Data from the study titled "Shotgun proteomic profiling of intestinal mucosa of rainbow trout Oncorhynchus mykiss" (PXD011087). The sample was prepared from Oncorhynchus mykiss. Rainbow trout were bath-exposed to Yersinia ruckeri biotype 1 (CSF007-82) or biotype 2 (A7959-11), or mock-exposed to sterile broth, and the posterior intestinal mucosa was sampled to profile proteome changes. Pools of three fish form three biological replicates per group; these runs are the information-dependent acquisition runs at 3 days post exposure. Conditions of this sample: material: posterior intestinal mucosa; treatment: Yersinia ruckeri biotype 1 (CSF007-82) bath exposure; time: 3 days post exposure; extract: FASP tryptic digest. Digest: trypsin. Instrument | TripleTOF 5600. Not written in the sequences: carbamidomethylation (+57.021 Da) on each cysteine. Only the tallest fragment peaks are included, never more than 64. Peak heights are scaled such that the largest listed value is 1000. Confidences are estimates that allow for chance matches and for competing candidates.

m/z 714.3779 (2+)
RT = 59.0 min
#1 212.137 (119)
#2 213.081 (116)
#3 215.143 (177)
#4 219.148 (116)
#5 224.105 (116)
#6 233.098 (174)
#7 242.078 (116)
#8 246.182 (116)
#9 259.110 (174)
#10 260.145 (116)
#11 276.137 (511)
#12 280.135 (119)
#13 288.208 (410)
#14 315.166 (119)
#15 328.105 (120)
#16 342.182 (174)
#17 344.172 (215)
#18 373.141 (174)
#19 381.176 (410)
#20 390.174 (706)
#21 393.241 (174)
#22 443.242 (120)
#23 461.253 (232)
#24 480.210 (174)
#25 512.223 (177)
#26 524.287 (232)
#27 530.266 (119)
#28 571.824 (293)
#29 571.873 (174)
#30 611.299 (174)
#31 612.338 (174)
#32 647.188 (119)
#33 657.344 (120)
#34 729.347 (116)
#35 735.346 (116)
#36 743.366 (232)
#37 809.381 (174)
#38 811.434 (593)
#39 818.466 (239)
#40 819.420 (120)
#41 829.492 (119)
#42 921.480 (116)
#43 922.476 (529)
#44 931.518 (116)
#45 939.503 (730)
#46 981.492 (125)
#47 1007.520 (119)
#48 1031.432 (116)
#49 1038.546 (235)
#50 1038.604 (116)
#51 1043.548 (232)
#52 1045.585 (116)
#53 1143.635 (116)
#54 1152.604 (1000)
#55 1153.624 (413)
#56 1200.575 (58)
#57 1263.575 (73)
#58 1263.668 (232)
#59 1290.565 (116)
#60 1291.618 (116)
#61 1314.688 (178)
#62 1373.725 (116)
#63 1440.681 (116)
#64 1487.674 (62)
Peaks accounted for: 246.182 y2 | 259.110 b2-NH3 | 276.137 b2 | 315.166 int. VQS | 390.174 b3 | 461.253 y8-H2O²⁺ | 524.287 y4 | 811.434 y7 | 921.480 y8-H2O | 922.476 y8-NH3 | 939.503 y8 | 1038.546 y9 | 1152.604 y10
First choice: FQNVQSVTMFVK
Confidence in the match: 90%
Chemical formula: C65H102N16O18S | Calculated monoisotopic mass: 1426.7279 Da | Precursor mass error: +9.4 ppm | Share of listed intensity explained: 39% | Measured neutral mass: 1426.741 Da